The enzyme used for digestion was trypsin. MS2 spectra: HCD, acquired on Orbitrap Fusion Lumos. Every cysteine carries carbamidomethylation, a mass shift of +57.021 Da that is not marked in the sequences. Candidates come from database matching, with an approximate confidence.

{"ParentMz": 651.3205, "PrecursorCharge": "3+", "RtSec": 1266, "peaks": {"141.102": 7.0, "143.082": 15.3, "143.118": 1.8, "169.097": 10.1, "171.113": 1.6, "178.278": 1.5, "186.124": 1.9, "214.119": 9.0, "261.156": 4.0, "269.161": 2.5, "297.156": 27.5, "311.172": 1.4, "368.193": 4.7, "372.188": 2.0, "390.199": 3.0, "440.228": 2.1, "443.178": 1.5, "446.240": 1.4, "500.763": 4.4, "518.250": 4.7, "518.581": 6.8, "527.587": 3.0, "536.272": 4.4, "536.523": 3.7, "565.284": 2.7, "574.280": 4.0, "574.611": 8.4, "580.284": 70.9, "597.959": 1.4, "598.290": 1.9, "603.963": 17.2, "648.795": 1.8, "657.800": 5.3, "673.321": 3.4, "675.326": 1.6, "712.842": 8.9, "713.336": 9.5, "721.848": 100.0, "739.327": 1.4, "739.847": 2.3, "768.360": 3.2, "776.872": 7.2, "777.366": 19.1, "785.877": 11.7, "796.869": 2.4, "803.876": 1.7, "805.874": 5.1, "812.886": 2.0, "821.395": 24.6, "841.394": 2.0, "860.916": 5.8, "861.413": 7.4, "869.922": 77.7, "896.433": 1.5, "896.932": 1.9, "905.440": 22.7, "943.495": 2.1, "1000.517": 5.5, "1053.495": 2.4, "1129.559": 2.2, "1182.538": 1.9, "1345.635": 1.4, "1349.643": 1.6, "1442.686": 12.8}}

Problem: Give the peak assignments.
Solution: 261.16 -> y2, 390.20 -> y3, 943.50 -> y8, 1000.52 -> y9, 500.76 -> y9^2, 1129.56 -> y10, 565.28 -> y10^2, 1345.64 -> y12, 673.32 -> y12^2, 1442.69 -> y13, 721.85 -> y13^2, 785.88 -> y14^2, 821.40 -> y15^2, 869.92 -> y16^2, 580.28 -> y16^3, 905.44 -> y17^2, 603.96 -> y17^3, 143.08 -> b1, 214.12 -> b2, 311.17 -> b3, 372.19 -> y3-18, 712.84 -> y13-18^2, 713.34 -> y13-17^2, 776.87 -> y14-18^2, 777.37 -> y14-17^2, 812.89 -> y15-17^2, 860.92 -> y16-18^2, 861.41 -> y16-17^2, 896.43 -> y17-18^2, 896.93 -> y17-17^2, 186.12 -> a2, 141.10 -> internal AP-28, 169.10 -> internal AP, 297.16 -> internal PAQ, 368.19 -> internal APAQ, 443.18 -> internal PSEE

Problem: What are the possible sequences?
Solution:
1. [+43.0058]-VAPAQPSEEGPGRKDENK - 0.85
2. other - 0.15